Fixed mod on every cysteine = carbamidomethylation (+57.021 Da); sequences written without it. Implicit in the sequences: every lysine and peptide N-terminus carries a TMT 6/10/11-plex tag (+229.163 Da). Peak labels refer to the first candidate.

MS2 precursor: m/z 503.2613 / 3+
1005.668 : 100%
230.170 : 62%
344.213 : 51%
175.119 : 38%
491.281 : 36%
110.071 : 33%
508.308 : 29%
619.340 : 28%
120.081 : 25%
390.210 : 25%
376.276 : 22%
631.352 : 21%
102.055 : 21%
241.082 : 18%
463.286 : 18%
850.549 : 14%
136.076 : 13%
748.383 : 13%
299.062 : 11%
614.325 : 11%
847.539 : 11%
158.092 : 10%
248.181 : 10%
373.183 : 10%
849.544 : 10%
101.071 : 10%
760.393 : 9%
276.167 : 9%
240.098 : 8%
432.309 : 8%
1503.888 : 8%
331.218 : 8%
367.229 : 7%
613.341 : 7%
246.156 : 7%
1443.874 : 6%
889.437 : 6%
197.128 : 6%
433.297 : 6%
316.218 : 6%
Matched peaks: 101.071 immonium Q | 102.055 immonium E | 120.081 immonium F | 158.092 y1-NH3 | 175.119 y1 | 230.170 whole tag | 276.167 y2 | 316.218 a1 | 344.213 b1 | 373.183 y3-NH3 | 390.210 y3 | 463.286 a2 | 491.281 b2 | 613.341 y5-H2O | 614.325 y5-NH3 | 619.340 b3 | 631.352 y5 | 748.383 b4 | 760.393 y6 | 889.437 y7
Suggested sequence: NFQEEQINTR
Est. probability: 99%
PTMs: only the fixed ones | Calculated monoisotopic mass: 1506.7630 Da | Error: -0.6 ppm | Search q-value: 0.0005 | Observed mass: 1506.762 Da

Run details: The sample comes from Homo sapiens. Experimental condition: material: esophageal biopsy; multiplexed: Barrett's esophagus, paired adjacent normal and non-Barrett's control biopsies. Digestion of the proteins employed trypsin. MS instrument: Q Exactive HF-X. Processing: isotope clusters collapsed and converted to charge 1; other peaks left as measured.